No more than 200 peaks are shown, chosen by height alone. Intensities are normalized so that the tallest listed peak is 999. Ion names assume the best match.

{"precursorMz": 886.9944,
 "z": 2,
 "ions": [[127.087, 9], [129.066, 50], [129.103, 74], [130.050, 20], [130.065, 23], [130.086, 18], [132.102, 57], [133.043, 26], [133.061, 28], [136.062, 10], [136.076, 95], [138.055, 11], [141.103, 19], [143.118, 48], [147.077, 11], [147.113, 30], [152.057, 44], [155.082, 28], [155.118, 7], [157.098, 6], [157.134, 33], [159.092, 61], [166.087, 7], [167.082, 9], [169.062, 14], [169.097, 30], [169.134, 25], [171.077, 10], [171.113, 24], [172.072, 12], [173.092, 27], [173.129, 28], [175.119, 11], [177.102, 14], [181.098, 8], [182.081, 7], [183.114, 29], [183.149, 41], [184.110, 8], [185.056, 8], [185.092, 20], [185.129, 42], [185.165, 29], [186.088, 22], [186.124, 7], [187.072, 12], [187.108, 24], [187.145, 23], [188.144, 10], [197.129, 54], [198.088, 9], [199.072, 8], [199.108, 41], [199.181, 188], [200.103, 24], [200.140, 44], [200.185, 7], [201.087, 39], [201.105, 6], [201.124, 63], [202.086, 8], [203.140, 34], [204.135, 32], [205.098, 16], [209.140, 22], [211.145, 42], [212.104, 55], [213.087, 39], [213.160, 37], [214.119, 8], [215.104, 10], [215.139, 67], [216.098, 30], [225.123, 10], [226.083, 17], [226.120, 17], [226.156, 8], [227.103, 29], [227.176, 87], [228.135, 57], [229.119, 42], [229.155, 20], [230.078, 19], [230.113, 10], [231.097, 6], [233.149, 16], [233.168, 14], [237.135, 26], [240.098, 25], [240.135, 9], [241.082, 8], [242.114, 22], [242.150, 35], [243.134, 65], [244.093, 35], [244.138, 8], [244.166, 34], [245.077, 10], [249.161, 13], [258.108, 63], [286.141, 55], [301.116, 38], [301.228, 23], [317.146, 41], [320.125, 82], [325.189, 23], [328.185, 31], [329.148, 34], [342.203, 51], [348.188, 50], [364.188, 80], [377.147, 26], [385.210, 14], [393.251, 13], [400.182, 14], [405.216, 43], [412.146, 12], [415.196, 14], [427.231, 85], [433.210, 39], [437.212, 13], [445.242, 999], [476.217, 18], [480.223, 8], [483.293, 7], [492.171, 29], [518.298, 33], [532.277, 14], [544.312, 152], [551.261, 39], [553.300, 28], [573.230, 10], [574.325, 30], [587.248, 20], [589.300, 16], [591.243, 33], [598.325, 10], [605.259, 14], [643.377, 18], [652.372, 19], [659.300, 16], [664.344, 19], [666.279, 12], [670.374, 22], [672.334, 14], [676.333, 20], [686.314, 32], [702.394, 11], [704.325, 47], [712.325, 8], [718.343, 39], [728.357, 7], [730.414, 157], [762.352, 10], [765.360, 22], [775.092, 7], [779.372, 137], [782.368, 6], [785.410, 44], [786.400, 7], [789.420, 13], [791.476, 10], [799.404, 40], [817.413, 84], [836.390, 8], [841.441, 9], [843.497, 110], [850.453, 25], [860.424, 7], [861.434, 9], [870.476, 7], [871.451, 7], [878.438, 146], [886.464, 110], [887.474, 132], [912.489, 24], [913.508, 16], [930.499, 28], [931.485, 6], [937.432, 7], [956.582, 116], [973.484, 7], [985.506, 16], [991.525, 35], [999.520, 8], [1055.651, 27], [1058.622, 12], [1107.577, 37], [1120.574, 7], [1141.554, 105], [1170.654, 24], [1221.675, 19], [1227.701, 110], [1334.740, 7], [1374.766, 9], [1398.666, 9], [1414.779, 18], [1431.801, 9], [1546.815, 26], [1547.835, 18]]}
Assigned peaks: 147.113 is y1, 204.135 is y2, 348.188 is y4, 445.242 is y5, 544.312 is y6, 643.377 is y7, 730.414 is y8, 843.497 is y9, 956.582 is y10, 1055.651 is y11, 1227.701 is y13, 1374.766 is y14, 1431.801 is y15, 1546.815 is y16, 227.176 is b2, 342.203 is b3, 718.343 is b7, 817.413 is b8, 930.499 is b9, 129.103 is y1-H2O, 130.086 is y1-NH3, 186.124 is y2-H2O, 187.108 is y2-NH3, 427.231 is y5-H2O, 1414.779 is y15-NH3, 799.404 is b8-H2O, 912.489 is b9-H2O, 199.181 is a2, 789.420 is a8, 127.087 is int. PG-CO, 155.082 is int. PG, 169.134 is int. VP-CO, 173.129 is int. IS-CO, 177.102 is int. GF-CO, 183.114 is int. IS-H2O, 185.165 is int. VL-CO, 197.129 is int. VP, 201.124 is int. IS, 205.098 is int. GF, 213.160 is int. VL, 215.104 is int. DV, 229.119 is int. LD, 242.114 is int. PGS, 286.141 is int. LDG, 320.125 is int. DGF, 377.147 is int. DGFG, 385.210 is int. GDVL, 433.210 is int. LDGF, 200.185 is a2+i
Call: ILDGFGDVLISVVPGSGK
Assignment confidence: high, 99%
Formula: C81H133N19O25 | Theoretical neutral mass: 1771.9720 Da | Mass error: +1.3 ppm | Matched intensity: 46% | Backbone bonds with an ion: 14 of 17 | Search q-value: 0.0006 | Measured neutral mass: 1771.974 Da | Order taken from the database: G6-D7, G15-S16

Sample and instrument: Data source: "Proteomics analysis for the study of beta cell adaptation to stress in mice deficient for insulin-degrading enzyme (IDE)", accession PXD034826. The analysed material came from Mus musculus. Sample details: strain: NOD; material: pancreatic islets. Digested with trypsin. Instrument = timsTOF. Charge deconvolution was applied to those fragments whose charge was readable.